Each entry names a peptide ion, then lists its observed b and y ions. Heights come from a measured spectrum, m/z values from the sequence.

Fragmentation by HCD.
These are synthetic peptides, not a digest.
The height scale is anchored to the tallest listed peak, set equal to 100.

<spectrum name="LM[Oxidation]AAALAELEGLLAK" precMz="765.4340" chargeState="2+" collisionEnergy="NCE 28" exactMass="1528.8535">
<ms2>
  <peak Mz="147.113" i="6.8" ann="y1"/>
  <peak Mz="218.150" i="16.5" ann="y2"/>
  <peak Mz="261.127" i="96.7" ann="b2"/>
  <peak Mz="331.234" i="20.1" ann="y3"/>
  <peak Mz="332.164" i="83.9" ann="b3"/>
  <peak Mz="403.201" i="57.2" ann="b4"/>
  <peak Mz="444.318" i="5.2" ann="y4"/>
  <peak Mz="472.277" i="0.6" ann="y9²⁺"/>
  <peak Mz="474.238" i="58.6" ann="b5"/>
  <peak Mz="501.340" i="26.0" ann="y5"/>
  <peak Mz="564.337" i="0.5" ann="y11²⁺"/>
  <peak Mz="587.322" i="33.7" ann="b6"/>
  <peak Mz="630.382" i="20.7" ann="y6"/>
  <peak Mz="635.374" i="0.8" ann="y13²⁺"/>
  <peak Mz="658.359" i="12.2" ann="b7"/>
  <peak Mz="708.892" i="9.3" ann="y14²⁺"/>
  <peak Mz="743.466" i="23.0" ann="y7"/>
  <peak Mz="787.402" i="7.8" ann="b8"/>
  <peak Mz="872.509" i="43.2" ann="y8"/>
  <peak Mz="900.486" i="3.8" ann="b9"/>
  <peak Mz="943.546" i="99.1" ann="y9"/>
  <peak Mz="1029.529" i="2.3" ann="b10"/>
  <peak Mz="1056.630" i="71.2" ann="y10"/>
  <peak Mz="1086.550" i="4.3" ann="b11"/>
  <peak Mz="1127.667" i="71.4" ann="y11"/>
  <peak Mz="1198.704" i="39.3" ann="y12"/>
  <peak Mz="1269.741" i="100.0" ann="y13"/>
  <peak Mz="1312.718" i="1.8" ann="b13"/>
  <peak Mz="1383.755" i="0.7" ann="b14"/>
  <peak Mz="1416.777" i="1.5" ann="y14"/>
</ms2>
</spectrum>

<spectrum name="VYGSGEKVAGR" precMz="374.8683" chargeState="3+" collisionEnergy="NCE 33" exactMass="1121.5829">
<ms2>
  <peak Mz="175.119" i="17.9" ann="y1"/>
  <peak Mz="201.627" i="0.1" ann="y4²⁺"/>
  <peak Mz="232.140" i="15.9" ann="y2"/>
  <peak Mz="263.139" i="4.2" ann="b2"/>
  <peak Mz="265.674" i="14.1" ann="y5²⁺"/>
  <peak Mz="303.178" i="69.4" ann="y3"/>
  <peak Mz="320.160" i="0.2" ann="b3"/>
  <peak Mz="330.195" i="2.9" ann="y6²⁺"/>
  <peak Mz="358.706" i="27.6" ann="y7²⁺"/>
  <peak Mz="402.246" i="96.9" ann="y4"/>
  <peak Mz="430.733" i="100.0" ann="y9²⁺"/>
  <peak Mz="512.265" i="38.1" ann="y10²⁺"/>
  <peak Mz="530.341" i="59.1" ann="y5"/>
  <peak Mz="659.383" i="13.4" ann="y6"/>
  <peak Mz="716.405" i="28.5" ann="y7"/>
  <peak Mz="721.352" i="1.7" ann="b7"/>
  <peak Mz="803.437" i="16.7" ann="y8"/>
  <peak Mz="860.458" i="23.3" ann="y9"/>
</ms2>
</spectrum>

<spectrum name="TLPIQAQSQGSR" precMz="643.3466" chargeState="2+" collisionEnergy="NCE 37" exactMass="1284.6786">
<ms2>
  <peak Mz="175.119" i="7.2" ann="y1"/>
  <peak Mz="215.139" i="10.8" ann="b2"/>
  <peak Mz="262.151" i="1.7" ann="y2"/>
  <peak Mz="312.192" i="3.3" ann="b3"/>
  <peak Mz="319.172" i="8.9" ann="y3"/>
  <peak Mz="431.212" i="2.3" ann="y8²⁺"/>
  <peak Mz="447.231" i="6.5" ann="y4"/>
  <peak Mz="487.754" i="1.0" ann="y9²⁺"/>
  <peak Mz="534.263" i="23.5" ann="y5"/>
  <peak Mz="536.281" i="11.9" ann="y10²⁺"/>
  <peak Mz="662.322" i="25.9" ann="y6"/>
  <peak Mz="733.359" i="66.7" ann="y7"/>
  <peak Mz="861.417" i="100.0" ann="y8"/>
  <peak Mz="974.501" i="25.0" ann="y9"/>
  <peak Mz="1071.554" i="50.7" ann="y10"/>
</ms2>
</spectrum>

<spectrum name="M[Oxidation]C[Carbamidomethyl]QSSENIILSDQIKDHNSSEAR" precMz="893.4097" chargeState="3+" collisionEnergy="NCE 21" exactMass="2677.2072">
<ms2>
  <peak Mz="246.156" i="12.7" ann="y2"/>
  <peak Mz="308.073" i="59.5" ann="b2"/>
  <peak Mz="436.132" i="30.7" ann="b3"/>
  <peak Mz="522.247" i="4.8" ann="y9²⁺"/>
  <peak Mz="523.164" i="14.6" ann="b4"/>
  <peak Mz="610.196" i="5.5" ann="b5"/>
  <peak Mz="642.818" i="10.3" ann="y11²⁺"/>
  <peak Mz="700.332" i="4.8" ann="y12²⁺"/>
  <peak Mz="739.239" i="4.5" ann="b6"/>
  <peak Mz="743.848" i="19.7" ann="y13²⁺"/>
  <peak Mz="800.390" i="39.9" ann="y14²⁺"/>
  <peak Mz="913.474" i="11.1" ann="y16²⁺"/>
  <peak Mz="939.932" i="6.7" ann="b16²⁺"/>
  <peak Mz="966.366" i="8.8" ann="b8"/>
  <peak Mz="970.495" i="20.2" ann="y17²⁺"/>
  <peak Mz="1035.016" i="14.4" ann="y18²⁺"/>
  <peak Mz="1043.486" i="4.6" ann="y9"/>
  <peak Mz="1065.483" i="4.0" ann="b18²⁺"/>
  <peak Mz="1078.533" i="39.8" ann="y19²⁺"/>
  <peak Mz="1122.049" i="100.0" ann="y20²⁺"/>
  <peak Mz="1186.078" i="65.3" ann="y21²⁺"/>
  <peak Mz="1217.036" i="7.9" ann="b21²⁺"/>
  <peak Mz="1266.093" i="11.9" ann="y22²⁺"/>
</ms2>
</spectrum>

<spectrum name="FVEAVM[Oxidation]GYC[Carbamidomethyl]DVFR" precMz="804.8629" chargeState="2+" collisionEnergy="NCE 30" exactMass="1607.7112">
<ms2>
  <peak Mz="175.119" i="11.3" ann="y1"/>
  <peak Mz="247.144" i="62.5" ann="b2"/>
  <peak Mz="322.187" i="13.7" ann="y2"/>
  <peak Mz="376.187" i="34.5" ann="b3"/>
  <peak Mz="421.256" i="16.8" ann="y3"/>
  <peak Mz="447.224" i="40.6" ann="b4"/>
  <peak Mz="532.220" i="18.3" ann="y8²⁺"/>
  <peak Mz="536.283" i="9.9" ann="y4"/>
  <peak Mz="546.292" i="9.0" ann="b5"/>
  <peak Mz="581.755" i="9.4" ann="y9²⁺"/>
  <peak Mz="617.273" i="1.4" ann="y10²⁺"/>
  <peak Mz="681.794" i="1.4" ann="y11²⁺"/>
  <peak Mz="693.328" i="1.5" ann="b6"/>
  <peak Mz="696.313" i="27.9" ann="y5"/>
  <peak Mz="731.329" i="1.5" ann="y12²⁺"/>
  <peak Mz="750.349" i="1.1" ann="b7"/>
  <peak Mz="859.377" i="15.8" ann="y6"/>
  <peak Mz="916.398" i="100.0" ann="y7"/>
  <peak Mz="1063.434" i="86.3" ann="y8"/>
  <peak Mz="1162.502" i="34.0" ann="y9"/>
  <peak Mz="1233.539" i="30.9" ann="y10"/>
  <peak Mz="1362.582" i="26.9" ann="y11"/>
</ms2>
</spectrum>

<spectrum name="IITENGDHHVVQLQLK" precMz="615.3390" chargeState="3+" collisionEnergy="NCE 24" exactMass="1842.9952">
<ms2>
  <peak Mz="147.113" i="0.5" ann="y1"/>
  <peak Mz="227.175" i="16.3" ann="b2"/>
  <peak Mz="260.197" i="0.9" ann="y2"/>
  <peak Mz="328.223" i="1.8" ann="b3"/>
  <peak Mz="388.255" i="0.4" ann="y3"/>
  <peak Mz="457.266" i="0.4" ann="b4"/>
  <peak Mz="482.801" i="1.0" ann="y8²⁺"/>
  <peak Mz="501.340" i="0.3" ann="y4"/>
  <peak Mz="509.241" i="0.6" ann="b9²⁺"/>
  <peak Mz="551.330" i="3.8" ann="y9²⁺"/>
  <peak Mz="558.775" i="1.4" ann="b10²⁺"/>
  <peak Mz="608.309" i="0.4" ann="b11²⁺"/>
  <peak Mz="629.398" i="1.2" ann="y5"/>
  <peak Mz="637.354" i="1.4" ann="y11²⁺"/>
  <peak Mz="694.376" i="6.8" ann="y12²⁺"/>
  <peak Mz="728.466" i="2.0" ann="y6"/>
  <peak Mz="728.881" i="0.3" ann="b13²⁺"/>
  <peak Mz="743.357" i="0.5" ann="b7"/>
  <peak Mz="758.897" i="7.1" ann="y13²⁺"/>
  <peak Mz="792.910" i="1.2" ann="b14²⁺"/>
  <peak Mz="809.421" i="100.0" ann="y14²⁺"/>
  <peak Mz="827.535" i="0.8" ann="y7"/>
  <peak Mz="849.452" i="0.5" ann="b15²⁺"/>
  <peak Mz="865.963" i="9.4" ann="y15²⁺"/>
  <peak Mz="964.594" i="0.7" ann="y8"/>
  <peak Mz="1101.653" i="0.8" ann="y9"/>
</ms2>
</spectrum>

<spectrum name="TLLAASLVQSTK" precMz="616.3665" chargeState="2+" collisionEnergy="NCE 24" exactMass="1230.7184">
<ms2>
  <peak Mz="147.113" i="2.4" ann="y1"/>
  <peak Mz="215.139" i="100.0" ann="b2"/>
  <peak Mz="248.160" i="2.3" ann="y2"/>
  <peak Mz="328.223" i="44.4" ann="b3"/>
  <peak Mz="335.193" i="11.8" ann="y3"/>
  <peak Mz="399.260" i="20.0" ann="b4"/>
  <peak Mz="417.240" i="1.5" ann="y8²⁺"/>
  <peak Mz="452.759" i="0.8" ann="y9²⁺"/>
  <peak Mz="463.251" i="11.9" ann="y4"/>
  <peak Mz="470.297" i="10.1" ann="b5"/>
  <peak Mz="509.301" i="29.3" ann="y10²⁺"/>
  <peak Mz="557.329" i="3.5" ann="b6"/>
  <peak Mz="562.320" i="22.3" ann="y5"/>
  <peak Mz="565.843" i="2.3" ann="y11²⁺"/>
  <peak Mz="670.413" i="2.5" ann="b7"/>
  <peak Mz="675.404" i="15.1" ann="y6"/>
  <peak Mz="762.436" i="51.8" ann="y7"/>
  <peak Mz="769.482" i="2.7" ann="b8"/>
  <peak Mz="833.473" i="73.1" ann="y8"/>
  <peak Mz="897.540" i="0.9" ann="b9"/>
  <peak Mz="904.510" i="90.9" ann="y9"/>
  <peak Mz="984.572" i="0.6" ann="b10"/>
  <peak Mz="1017.594" i="86.0" ann="y10"/>
  <peak Mz="1085.620" i="0.3" ann="b11"/>
  <peak Mz="1130.678" i="0.4" ann="y11"/>
</ms2>
</spectrum>

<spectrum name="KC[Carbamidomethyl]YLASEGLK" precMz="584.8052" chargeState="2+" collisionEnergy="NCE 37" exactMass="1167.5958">
<ms2>
  <peak Mz="147.113" i="84.0" ann="y1"/>
  <peak Mz="260.197" i="20.2" ann="y2"/>
  <peak Mz="289.133" i="37.8" ann="b2"/>
  <peak Mz="317.218" i="88.7" ann="y3"/>
  <peak Mz="446.261" i="34.8" ann="y4"/>
  <peak Mz="452.196" i="11.7" ann="b3"/>
  <peak Mz="533.293" i="78.2" ann="y5"/>
  <peak Mz="565.280" i="7.5" ann="b4"/>
  <peak Mz="604.330" i="98.9" ann="y6"/>
  <peak Mz="636.317" i="10.7" ann="b5"/>
  <peak Mz="717.414" i="76.2" ann="y7"/>
  <peak Mz="723.349" i="6.1" ann="b6"/>
  <peak Mz="852.392" i="2.8" ann="b7"/>
  <peak Mz="880.477" i="100.0" ann="y8"/>
  <peak Mz="909.413" i="18.6" ann="b8"/>
  <peak Mz="1022.498" i="10.5" ann="b9"/>
  <peak Mz="1040.508" i="94.4" ann="y9"/>
</ms2>
</spectrum>

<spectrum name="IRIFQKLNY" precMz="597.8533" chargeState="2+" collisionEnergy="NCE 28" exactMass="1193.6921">
<ms2>
  <peak Mz="182.081" i="19.9" ann="y1"/>
  <peak Mz="270.192" i="15.4" ann="b2"/>
  <peak Mz="296.124" i="71.8" ann="y2"/>
  <peak Mz="383.277" i="6.2" ann="b3"/>
  <peak Mz="393.753" i="7.4" ann="b6²⁺"/>
  <peak Mz="409.208" i="13.5" ann="y3"/>
  <peak Mz="450.295" i="52.4" ann="b7²⁺"/>
  <peak Mz="507.316" i="93.6" ann="b8²⁺"/>
  <peak Mz="530.345" i="24.1" ann="b4"/>
  <peak Mz="537.303" i="16.7" ann="y4"/>
  <peak Mz="658.404" i="80.5" ann="b5"/>
  <peak Mz="665.362" i="5.2" ann="y5"/>
  <peak Mz="786.498" i="80.6" ann="b6"/>
  <peak Mz="899.583" i="100.0" ann="b7"/>
  <peak Mz="925.514" i="8.5" ann="y7"/>
</ms2>
</spectrum>

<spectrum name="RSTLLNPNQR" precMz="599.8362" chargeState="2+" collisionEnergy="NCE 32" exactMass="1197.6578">
<ms2>
  <peak Mz="175.119" i="57.8" ann="y1"/>
  <peak Mz="244.140" i="5.9" ann="b2"/>
  <peak Mz="303.178" i="8.0" ann="y2"/>
  <peak Mz="343.203" i="2.1" ann="b6²⁺"/>
  <peak Mz="345.188" i="5.7" ann="b3"/>
  <peak Mz="391.730" i="1.1" ann="b7²⁺"/>
  <peak Mz="417.220" i="1.7" ann="y3"/>
  <peak Mz="448.751" i="3.4" ann="b8²⁺"/>
  <peak Mz="458.272" i="11.1" ann="b4"/>
  <peak Mz="512.780" i="4.3" ann="b9²⁺"/>
  <peak Mz="514.273" i="30.0" ann="y4"/>
  <peak Mz="571.356" i="33.5" ann="b5"/>
  <peak Mz="628.316" i="21.5" ann="y5"/>
  <peak Mz="685.399" i="100.0" ann="b6"/>
  <peak Mz="741.400" i="20.4" ann="y6"/>
  <peak Mz="782.452" i="1.8" ann="b7"/>
  <peak Mz="854.484" i="10.5" ann="y7"/>
  <peak Mz="896.495" i="20.8" ann="b8"/>
  <peak Mz="955.532" i="21.7" ann="y8"/>
  <peak Mz="1024.553" i="21.3" ann="b9"/>
  <peak Mz="1042.564" i="47.0" ann="y9"/>
</ms2>
</spectrum>

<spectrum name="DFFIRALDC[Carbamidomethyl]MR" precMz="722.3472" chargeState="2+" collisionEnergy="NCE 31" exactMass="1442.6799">
<ms2>
  <peak Mz="175.119" i="15.9" ann="y1"/>
  <peak Mz="263.103" i="11.4" ann="b2"/>
  <peak Mz="410.171" i="10.5" ann="b3"/>
  <peak Mz="466.190" i="57.6" ann="y3"/>
  <peak Mz="664.834" i="100.0" ann="y10²⁺"/>
  <peak Mz="679.356" i="3.6" ann="b5"/>
  <peak Mz="694.301" i="4.2" ann="y5"/>
  <peak Mz="765.338" i="15.2" ann="y6"/>
  <peak Mz="863.477" i="10.0" ann="b7"/>
  <peak Mz="978.504" i="49.6" ann="b8"/>
  <peak Mz="1138.535" i="3.7" ann="b9"/>
</ms2>
</spectrum>

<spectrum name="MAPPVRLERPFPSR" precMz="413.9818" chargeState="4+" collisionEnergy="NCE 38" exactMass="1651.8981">
<ms2>
  <peak Mz="175.119" i="39.1" ann="y1"/>
  <peak Mz="180.106" i="1.8" ann="y3²⁺"/>
  <peak Mz="203.085" i="12.2" ann="b2"/>
  <peak Mz="262.151" i="3.0" ann="y2"/>
  <peak Mz="302.166" i="4.5" ann="y5²⁺"/>
  <peak Mz="359.204" i="34.5" ann="y3"/>
  <peak Mz="380.217" i="11.7" ann="y6²⁺"/>
  <peak Mz="419.579" i="3.3" ann="y10³⁺"/>
  <peak Mz="432.241" i="2.9" ann="b11³⁺"/>
  <peak Mz="451.930" i="81.7" ann="y11³⁺"/>
  <peak Mz="464.592" i="3.6" ann="b12³⁺"/>
  <peak Mz="484.281" i="100.0" ann="y12³⁺"/>
  <peak Mz="501.280" i="9.8" ann="y8²⁺"/>
  <peak Mz="506.272" i="9.1" ann="y4"/>
  <peak Mz="507.960" i="37.4" ann="y13³⁺"/>
  <peak Mz="579.331" i="2.9" ann="y9²⁺"/>
  <peak Mz="603.325" i="58.0" ann="y5"/>
  <peak Mz="628.865" i="3.0" ann="y10²⁺"/>
  <peak Mz="677.391" i="13.5" ann="y11²⁺"/>
  <peak Mz="696.384" i="2.5" ann="b12²⁺"/>
</ms2>
</spectrum>